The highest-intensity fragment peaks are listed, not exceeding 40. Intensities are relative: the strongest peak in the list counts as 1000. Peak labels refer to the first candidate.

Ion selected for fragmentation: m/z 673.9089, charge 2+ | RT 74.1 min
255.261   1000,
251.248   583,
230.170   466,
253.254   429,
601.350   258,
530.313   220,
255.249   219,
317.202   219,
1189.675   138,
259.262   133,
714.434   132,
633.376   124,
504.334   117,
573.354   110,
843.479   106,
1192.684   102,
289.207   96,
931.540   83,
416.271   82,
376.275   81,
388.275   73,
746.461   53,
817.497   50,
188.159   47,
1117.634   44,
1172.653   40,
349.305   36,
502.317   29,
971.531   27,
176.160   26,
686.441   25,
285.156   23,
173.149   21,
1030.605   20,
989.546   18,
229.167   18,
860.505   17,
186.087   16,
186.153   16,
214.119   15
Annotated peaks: 376.275 y1, 504.334 y2, 633.376 y3, 746.461 y4, 817.497 y5, 931.540 y6, 1030.605 y7, 317.202 b1, 416.271 b2, 530.313 b3, 601.350 b4, 714.434 b5, 843.479 b6, 971.531 b7, 289.207 a1, 388.275 a2, 502.317 a3, 573.354 a4, 686.441 a5, 285.156 internal VNA, 230.170 intact tag
Sequences that fit:
1) [TMT6plex]-SVNAIEQK[TMT6plex]: 99%
PTMs: a TMT 6/10/11-plex tag on the N-terminus and a TMT 6/10/11-plex tag on K8; Chemical formula: C53[13C]8H105N13[15N]2O18; Precursor error: +4.6 ppm; Bond coverage: 7 of 7; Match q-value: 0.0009; Observed mass: 1345.803 Da; Order not fixed by the main ion series: none

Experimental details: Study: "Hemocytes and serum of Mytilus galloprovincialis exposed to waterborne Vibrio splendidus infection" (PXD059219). This sample is of Mytilus galloprovincialis origin. Hemolymph pools centrifuged into hemocytes and serum; urea/thiourea/CHAPS lysis, acetone precipitation, TCEP/IAA, trypsin digestion; TMT-10plex labelling (5 control, 5 infected), high-pH reversed-phase fractionation into 8 fractions; nanoLC-MS/MS on LTQ-Orbitrap Elite. Enzymatic digestion was performed using trypsin. Measured on LTQ Orbitrap Elite.